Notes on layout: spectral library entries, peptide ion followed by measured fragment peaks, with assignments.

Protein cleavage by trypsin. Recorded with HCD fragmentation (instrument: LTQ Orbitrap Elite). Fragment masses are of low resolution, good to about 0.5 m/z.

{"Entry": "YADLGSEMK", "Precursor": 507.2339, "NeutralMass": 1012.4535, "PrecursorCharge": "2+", "productMz": [129.10, 130.06, 135.97, 137.00, 147.15, 185.10, 201.13, 207.17, 208.09, 235.17, 236.12, 274.05, 278.11, 330.15, 350.15, 351.13, 391.23, 403.00, 419.04, 420.94, 435.10, 487.08, 489.20, 494.27, 498.01, 499.05, 504.44, 551.29, 552.23, 585.45, 586.35, 587.33, 604.36, 605.32, 664.38, 665.32, 779.39, 780.41, 850.45, 851.38], "i": [114, 45, 999, 83, 62, 40, 79, 683, 67, 275, 41, 42, 114, 44, 279, 49, 49, 42, 75, 104, 43, 44, 90, 59, 52, 41, 60, 326, 52, 84, 54, 42, 43, 44, 218, 68, 717, 237, 336, 134], "assignment": ["y1-H2O", "", "", "", "y1", "", "", "a2", "", "b2", "", "", "y2", "", "b3", "b3 isotope", "", "", "", "", "", "", "", "y4", "", "", "", "y5", "y5 isotope", "", "", "", "", "", "y6", "y6 isotope", "y7", "y7 isotope", "y8", "y8 isotope"]}
Chance of being right: 99%